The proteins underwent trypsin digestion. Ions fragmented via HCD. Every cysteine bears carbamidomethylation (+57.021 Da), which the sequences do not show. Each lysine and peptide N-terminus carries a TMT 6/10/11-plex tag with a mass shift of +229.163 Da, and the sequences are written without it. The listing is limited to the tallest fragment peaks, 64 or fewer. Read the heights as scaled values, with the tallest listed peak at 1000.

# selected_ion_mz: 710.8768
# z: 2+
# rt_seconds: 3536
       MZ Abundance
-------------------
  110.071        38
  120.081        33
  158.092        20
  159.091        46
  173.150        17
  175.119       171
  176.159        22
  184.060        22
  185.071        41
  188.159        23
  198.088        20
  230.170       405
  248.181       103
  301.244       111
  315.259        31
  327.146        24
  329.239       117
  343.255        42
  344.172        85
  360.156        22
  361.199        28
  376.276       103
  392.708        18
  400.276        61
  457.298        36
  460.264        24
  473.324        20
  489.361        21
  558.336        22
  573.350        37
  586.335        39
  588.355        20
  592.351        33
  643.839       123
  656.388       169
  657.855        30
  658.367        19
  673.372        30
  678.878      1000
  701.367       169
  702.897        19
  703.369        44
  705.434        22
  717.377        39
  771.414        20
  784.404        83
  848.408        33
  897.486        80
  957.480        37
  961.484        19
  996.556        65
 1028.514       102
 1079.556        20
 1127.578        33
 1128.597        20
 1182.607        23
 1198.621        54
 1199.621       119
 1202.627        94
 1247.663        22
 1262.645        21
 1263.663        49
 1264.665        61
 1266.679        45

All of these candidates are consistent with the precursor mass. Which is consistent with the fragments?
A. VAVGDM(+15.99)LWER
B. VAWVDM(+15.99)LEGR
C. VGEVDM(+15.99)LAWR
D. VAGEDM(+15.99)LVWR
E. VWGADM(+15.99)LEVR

D = VAGEDM(+15.99)LVWR. Looking at matched b and y ions, we get 3 for A, 3 for B, 3 for C, 11 for D and 2 for E.

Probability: 99%
Fragment ions:
y(1) +R	175.119
y(2) +W	361.199
y(3) +V	460.264
y(4) +L	573.350
b(1) +V	329.239
b(2) +A	400.276
b(3) +G	457.298
b(4) +E	586.335
b(5) +D	701.367
b(6) +M(+15.99)	848.408
b(7) +L	961.484
y(1)-NH3	158.092
y(2)-NH3	344.172
y(5)-CH4SO	656.388
y(5)-NH3	703.369
y(6)-CH4SO	771.414
y(8)-CH4SO	957.480
y(9)-CH4SO	1028.514
b(6)-CH4SO	784.404
b(7)-CH4SO	897.486
b(8)-CH4SO	996.556
a(1)	301.244
a(5)	673.372
precursor-CH4SO++	678.878
Imm-W	159.091
intact tag	230.170